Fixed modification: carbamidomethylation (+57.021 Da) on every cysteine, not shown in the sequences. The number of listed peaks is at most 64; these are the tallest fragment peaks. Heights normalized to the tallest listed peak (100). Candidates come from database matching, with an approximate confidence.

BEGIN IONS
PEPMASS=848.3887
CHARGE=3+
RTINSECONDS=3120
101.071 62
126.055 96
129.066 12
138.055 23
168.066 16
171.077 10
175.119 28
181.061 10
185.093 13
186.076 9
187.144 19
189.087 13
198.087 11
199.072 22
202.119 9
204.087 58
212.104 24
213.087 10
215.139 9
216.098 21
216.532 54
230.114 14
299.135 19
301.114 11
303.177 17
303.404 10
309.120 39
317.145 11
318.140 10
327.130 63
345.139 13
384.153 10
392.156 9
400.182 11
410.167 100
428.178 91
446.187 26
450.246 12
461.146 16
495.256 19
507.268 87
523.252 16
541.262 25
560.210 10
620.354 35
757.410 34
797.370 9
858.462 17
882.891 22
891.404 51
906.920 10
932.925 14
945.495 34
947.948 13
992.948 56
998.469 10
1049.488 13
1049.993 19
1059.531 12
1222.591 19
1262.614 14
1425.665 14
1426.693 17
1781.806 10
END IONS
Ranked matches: {"ESQTIGDQCVYN(hexnac)STHLGFQR": "fairly confident, 85%"}
Precursor mass error: +1.9 ppm
Explained intensity: 47%
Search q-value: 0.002
From protein: Alpha-1-acid glycoprotein 1 (Orm1, Q60590)
Residues: 83-102
Order taken from the database: E1-Q3, G6-D7, Q8-V10
Peaks accounted for:
- y1 +R, 175.12
- y2 +Q, 303.18
- y3 +F, 450.25
- y4 +G, 507.27
- y5 +L, 620.35
- y6 +H, 757.41
- y7 +T, 858.46
- y8 +S, 945.50
- y9 +N(hexnac), 1262.61
- y10 +Y, 1425.67
- y13^2 +QCV, 906.92
- y15^2 +GD, 992.95
- y16^2 +I, 1049.49
- b3 +ESQ, 345.14
- b4 +T, 446.19
- b2-H2O, 199.07
- b3-H2O, 327.13
- b4-H2O, 428.18
- b5-H2O, 541.26
- a2, 189.09
- a3, 317.15
- int. GDQ, 301.11
- int. GDQC, 461.15
- imm Q, 101.07
- y16^2 M+1, 1049.99

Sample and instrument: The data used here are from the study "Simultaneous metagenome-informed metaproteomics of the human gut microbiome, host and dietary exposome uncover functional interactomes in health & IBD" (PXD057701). The study covers Homo sapiens and Mus musculus. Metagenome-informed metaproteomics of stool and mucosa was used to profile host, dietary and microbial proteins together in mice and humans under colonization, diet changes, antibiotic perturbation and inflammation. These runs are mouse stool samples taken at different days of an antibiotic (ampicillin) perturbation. Protease for the digest: trypsin. Frag. method: HCD.